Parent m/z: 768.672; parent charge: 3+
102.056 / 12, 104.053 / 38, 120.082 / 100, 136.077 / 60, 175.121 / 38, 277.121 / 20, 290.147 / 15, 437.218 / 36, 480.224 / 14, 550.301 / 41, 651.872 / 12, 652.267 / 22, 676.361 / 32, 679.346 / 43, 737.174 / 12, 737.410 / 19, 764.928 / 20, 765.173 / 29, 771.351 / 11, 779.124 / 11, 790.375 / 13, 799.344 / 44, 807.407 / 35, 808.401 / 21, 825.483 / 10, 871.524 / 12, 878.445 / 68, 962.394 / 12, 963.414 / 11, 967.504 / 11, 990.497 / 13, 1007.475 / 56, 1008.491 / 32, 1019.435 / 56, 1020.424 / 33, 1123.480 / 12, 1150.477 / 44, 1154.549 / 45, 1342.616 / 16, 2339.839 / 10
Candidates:
- DHAGVGDFYGMFEAQEIFDR, probable
Modified residues: none | Formula: C103H142N26O33S | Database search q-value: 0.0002 | Protein match: sulfate adenylyltransferase (sat, A0A4P6HMC6) | Residues: 308-327 | Observed mass: 2302.994 Da
Assignments: 102.056 = Imm-E; 104.053 = Imm-M; 120.082 = Imm-F; 136.077 = Imm-Y; 175.121 = y1; 277.121 = int. FE; 290.147 = y2; 437.218 = y3; 480.224 = b5; 550.301 = y4; 652.267 = b7; 679.346 = y5; 771.351 = a8; 790.375 = y6-NH3; 799.344 = b8; 807.407 = y6; 878.445 = y7; 962.394 = b9; 1007.475 = y8; 1019.435 = b10; 1150.477 = b11; 1154.549 = y9; 1342.616 = y11

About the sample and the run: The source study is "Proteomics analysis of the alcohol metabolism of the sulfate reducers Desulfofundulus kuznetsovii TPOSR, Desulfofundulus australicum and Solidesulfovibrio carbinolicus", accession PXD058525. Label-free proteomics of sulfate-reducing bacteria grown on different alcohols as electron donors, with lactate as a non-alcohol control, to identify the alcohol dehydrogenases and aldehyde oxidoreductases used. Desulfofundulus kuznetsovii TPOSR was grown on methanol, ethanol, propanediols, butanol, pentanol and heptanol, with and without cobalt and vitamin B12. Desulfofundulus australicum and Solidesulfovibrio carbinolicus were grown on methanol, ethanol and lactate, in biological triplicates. Conditions of this sample: material: cells; genotype: wild type; treatment: electron donor: ethanol; dose: 20 mM; medium: sulfate basal medium with cobalt and vitamin B12; time: mid-exponential phase. Enzymatic digestion was performed using trypsin. Instrument used: Orbitrap Exploris 480. Fragmentation used: HCD.